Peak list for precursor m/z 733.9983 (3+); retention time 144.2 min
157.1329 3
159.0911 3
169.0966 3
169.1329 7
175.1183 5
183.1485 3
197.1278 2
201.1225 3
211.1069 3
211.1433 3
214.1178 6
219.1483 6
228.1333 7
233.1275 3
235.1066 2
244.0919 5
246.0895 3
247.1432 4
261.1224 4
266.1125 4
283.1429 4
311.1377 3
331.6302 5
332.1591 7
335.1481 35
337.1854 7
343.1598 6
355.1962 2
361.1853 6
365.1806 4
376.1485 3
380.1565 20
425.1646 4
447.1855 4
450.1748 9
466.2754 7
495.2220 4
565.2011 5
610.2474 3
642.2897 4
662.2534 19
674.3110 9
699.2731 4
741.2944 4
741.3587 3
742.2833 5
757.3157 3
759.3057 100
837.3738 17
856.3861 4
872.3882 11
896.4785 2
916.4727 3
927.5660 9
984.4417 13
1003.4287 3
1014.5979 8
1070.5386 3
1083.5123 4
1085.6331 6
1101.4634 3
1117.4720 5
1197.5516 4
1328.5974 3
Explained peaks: y1 +R = 175.1183, y2 +C(cam) = 335.1481, y3 +D = 450.1748, y4 +D = 565.2011, y5 +P = 662.2534, y5^2 = 331.6302, y6 +P = 759.3057, y6^2 = 380.1565, y7 +L = 872.3882, y8 +M = 1003.4287, y9 +N = 1117.4720, b2 +VQ = 228.1333, b3 +D = 343.1598, b6 +PYA = 674.3110, b7 +Y = 837.3738, b8 +F = 984.4417, b9 +V = 1083.5123, b10 +N = 1197.5516, b11 +M = 1328.5974, y6-H2O = 741.2944, y6-NH3 = 742.2833, b2-NH3 = 211.1069, int LP-CO = 183.1485, int LP = 211.1433, int VN = 214.1178, int FV-CO = 219.1483, int PY-CO = 233.1275, int YA = 235.1066, int QD = 244.0919, int NM = 246.0895, int FV = 247.1432, int PY = 261.1224, int YF-CO = 283.1429, int YF = 311.1377, int PYA = 332.1591, int FVN = 361.1853, int DPY = 376.1485, int PPDD = 425.1646, int DPYA = 447.1855, int PYAY = 495.2220, int PYAYF = 642.2897, int PYAYFV = 741.3587
Suggested sequence: VQDPYAYFVNMLPPDDC(cam)R
Reliability: 0.99
Lower-ranked matches: none found
Mods: carbamidomethylation on C17; Molecular formula: C98H142N24O30S2; Intensity explained: 80%; Backbone bonds with an ion: 14 of 17; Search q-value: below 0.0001; Source protein: Cofilin 1 (CFL1, A0A671TTS1); Organism: Sparus aurata; Stretches of unproven order: V1-Q2, P4-A6

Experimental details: organism=Sparus aurata. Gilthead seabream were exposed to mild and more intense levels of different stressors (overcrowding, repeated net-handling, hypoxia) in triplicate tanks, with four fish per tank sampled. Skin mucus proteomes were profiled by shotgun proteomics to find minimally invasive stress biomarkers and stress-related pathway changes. Sample conditions: material: skin mucus; treatment: hypoxia. The peptides come from proteins digested with trypsin. MS/MS acquired on Q Exactive.